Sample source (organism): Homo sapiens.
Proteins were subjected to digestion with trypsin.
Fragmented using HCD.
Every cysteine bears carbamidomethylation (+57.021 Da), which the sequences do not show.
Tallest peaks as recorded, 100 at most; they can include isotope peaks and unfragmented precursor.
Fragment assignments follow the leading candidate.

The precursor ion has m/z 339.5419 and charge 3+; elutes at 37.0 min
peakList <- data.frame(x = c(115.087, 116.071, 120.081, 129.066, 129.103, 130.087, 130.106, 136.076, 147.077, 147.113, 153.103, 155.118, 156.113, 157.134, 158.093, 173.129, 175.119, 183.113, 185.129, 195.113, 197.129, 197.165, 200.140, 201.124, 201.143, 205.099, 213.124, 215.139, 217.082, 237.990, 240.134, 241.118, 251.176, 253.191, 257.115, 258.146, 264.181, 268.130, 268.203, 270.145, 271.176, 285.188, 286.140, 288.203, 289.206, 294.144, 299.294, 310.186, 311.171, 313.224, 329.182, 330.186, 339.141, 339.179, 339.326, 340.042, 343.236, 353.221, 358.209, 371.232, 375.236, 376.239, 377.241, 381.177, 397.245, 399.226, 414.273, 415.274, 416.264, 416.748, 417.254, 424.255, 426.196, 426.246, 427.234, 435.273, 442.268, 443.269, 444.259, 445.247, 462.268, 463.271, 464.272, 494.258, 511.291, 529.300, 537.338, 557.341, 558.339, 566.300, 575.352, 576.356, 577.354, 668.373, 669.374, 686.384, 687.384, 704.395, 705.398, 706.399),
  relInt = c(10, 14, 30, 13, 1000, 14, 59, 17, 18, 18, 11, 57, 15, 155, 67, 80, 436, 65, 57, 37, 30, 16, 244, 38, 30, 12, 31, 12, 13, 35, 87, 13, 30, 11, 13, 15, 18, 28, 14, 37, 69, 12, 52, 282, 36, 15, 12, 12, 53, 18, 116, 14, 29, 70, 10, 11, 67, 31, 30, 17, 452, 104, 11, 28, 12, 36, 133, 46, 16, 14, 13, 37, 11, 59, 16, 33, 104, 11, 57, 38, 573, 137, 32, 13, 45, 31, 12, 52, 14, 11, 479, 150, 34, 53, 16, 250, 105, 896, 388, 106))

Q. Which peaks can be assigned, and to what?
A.
mz,ion
175.119,y1 +R
288.203,y2 +L
375.236,y3 +S
462.268,y4 +S
575.352,y5 +L
704.395,y6 +E
416.748,y7++ +K
185.129,b2 +LA
313.224,b3 +K
442.268,b4 +E
158.093,y1-NH3
271.176,y2-NH3
358.209,y3-NH3
444.259,y4-H2O
557.341,y5-H2O
686.384,y6-H2O
424.255,b4-H2O
213.124,b4-NH3++
537.338,b5-H2O
157.134,a2
414.273,a4
173.129,internal-LS-CO
183.113,internal-LS-H2O
200.140,internal-AK
201.124,internal-LS
240.134,internal-KE-H2O
258.146,internal-KE
311.171,internal-AKE-H2O
329.182,internal-AKE
353.221,internal-KEL-H2O
371.232,internal-KEL
201.143,internal-AK M+1
289.206,y2 M+1
330.186,internal-AKE M+1
376.239,y3 M+1
377.241,y3 M+2
415.274,a4 M+1
417.254,y7++ M+1
443.269,b4 M+1
463.271,y4 M+1
464.272,y4 M+2
558.339,y5-H2O M+1
576.356,y5 M+1
577.354,y5 M+2
687.384,y6-H2O M+1
705.398,y6 M+1
706.399,y6 M+2

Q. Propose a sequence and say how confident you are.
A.
1. LAKELSSLR | 99%

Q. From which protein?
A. Meiotic nuclear division protein 1 homolog (MND1, Q9BWT6), residues 123 to 131.

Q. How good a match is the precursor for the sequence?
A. By calculation the m/z is 339.5415, which means an error of +1.3 ppm.